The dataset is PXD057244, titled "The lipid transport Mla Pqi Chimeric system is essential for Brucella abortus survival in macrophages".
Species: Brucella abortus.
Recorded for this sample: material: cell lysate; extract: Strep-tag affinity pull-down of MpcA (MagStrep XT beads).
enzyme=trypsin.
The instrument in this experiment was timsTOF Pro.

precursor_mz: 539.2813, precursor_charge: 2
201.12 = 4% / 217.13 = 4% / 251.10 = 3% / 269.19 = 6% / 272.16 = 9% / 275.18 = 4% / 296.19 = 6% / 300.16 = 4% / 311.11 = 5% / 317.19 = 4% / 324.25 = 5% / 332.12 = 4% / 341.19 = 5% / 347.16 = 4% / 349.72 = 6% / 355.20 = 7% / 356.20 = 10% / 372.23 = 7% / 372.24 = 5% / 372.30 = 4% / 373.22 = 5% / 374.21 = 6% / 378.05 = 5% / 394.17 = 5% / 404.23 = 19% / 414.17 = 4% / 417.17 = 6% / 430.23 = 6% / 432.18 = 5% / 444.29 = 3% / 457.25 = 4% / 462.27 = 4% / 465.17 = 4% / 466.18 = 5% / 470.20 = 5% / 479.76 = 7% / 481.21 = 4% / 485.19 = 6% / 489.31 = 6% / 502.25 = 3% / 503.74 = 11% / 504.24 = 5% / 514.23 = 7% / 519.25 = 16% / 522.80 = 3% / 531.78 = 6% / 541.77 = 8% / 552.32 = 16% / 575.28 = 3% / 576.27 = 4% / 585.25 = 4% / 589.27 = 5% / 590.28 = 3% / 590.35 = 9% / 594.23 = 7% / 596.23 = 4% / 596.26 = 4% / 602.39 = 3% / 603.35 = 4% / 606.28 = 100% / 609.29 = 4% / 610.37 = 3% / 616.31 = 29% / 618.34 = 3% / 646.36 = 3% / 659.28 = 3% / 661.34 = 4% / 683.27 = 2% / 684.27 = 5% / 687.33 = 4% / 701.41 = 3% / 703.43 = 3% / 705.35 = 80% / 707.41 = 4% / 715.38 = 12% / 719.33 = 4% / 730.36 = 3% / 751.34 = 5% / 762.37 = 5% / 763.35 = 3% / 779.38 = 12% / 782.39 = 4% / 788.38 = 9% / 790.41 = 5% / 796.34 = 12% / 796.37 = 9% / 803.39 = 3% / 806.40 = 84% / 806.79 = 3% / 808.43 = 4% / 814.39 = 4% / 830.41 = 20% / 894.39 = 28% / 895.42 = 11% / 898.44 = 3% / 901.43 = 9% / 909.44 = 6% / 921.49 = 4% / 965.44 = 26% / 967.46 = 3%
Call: TGITVSDSAAR (very strong, 99%)
Mods: none | Molecular formula: C43H76N14O18 | Theoretical neutral mass: 1076.5462 Da | Precursor error: +1.7 ppm | Backbone bonds with an ion: 6 of 10 | Protein match: HesB/YadR/YfhF family protein (BruAb1_0887, Q57DN2) | Location: 2-12 | Organism: Brucella abortus | Precursor neutral mass: 1076.548 Da | Stretches of unproven order: T1-I3, A9-R11
Identified fragments:
ion	m/z
y6	606.28
y8	806.40
y7	705.35
y4	404.23
y5	519.25
b3	272.16
b4-18	355.20
y10-18(2+)	479.76
b4	373.22
y3	317.19
b9-18	814.39
Another precursor seems to contribute: IADYPM(+15.99)PQK [z=2] - b3 300.16, y3 372.23, y5 616.31, y6 779.38